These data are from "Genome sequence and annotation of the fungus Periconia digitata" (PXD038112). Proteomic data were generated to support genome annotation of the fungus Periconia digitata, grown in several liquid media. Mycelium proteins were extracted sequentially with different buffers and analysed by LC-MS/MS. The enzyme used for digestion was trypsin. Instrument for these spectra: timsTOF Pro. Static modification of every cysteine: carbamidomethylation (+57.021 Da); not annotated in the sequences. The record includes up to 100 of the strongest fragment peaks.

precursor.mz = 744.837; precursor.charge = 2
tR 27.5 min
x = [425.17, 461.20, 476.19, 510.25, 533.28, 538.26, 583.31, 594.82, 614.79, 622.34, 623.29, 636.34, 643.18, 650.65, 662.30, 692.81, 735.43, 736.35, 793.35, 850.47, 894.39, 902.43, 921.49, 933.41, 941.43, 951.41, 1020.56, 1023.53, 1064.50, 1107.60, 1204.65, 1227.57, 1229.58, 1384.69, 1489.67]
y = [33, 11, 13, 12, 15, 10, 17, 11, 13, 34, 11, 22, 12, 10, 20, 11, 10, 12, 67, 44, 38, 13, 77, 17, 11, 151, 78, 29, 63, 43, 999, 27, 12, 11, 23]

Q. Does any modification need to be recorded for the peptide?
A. Nope.

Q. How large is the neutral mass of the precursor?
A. First m/z − 1.00728, then × 2: 1487.659 Da.

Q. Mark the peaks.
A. 951.41 (y_8), 793.35 (y_6), 1064.50 (y_9), 894.39 (y_7), 425.17 (b_3), 1227.57 (y_10), 662.30 (y_5), 933.41 (y_8-H2O), 538.26 (b_4)

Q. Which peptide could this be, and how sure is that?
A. NFYLGTMETEQR
Assignment confidence: 0.99

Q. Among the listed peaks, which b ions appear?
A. b3 and b4.

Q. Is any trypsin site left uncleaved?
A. Zero.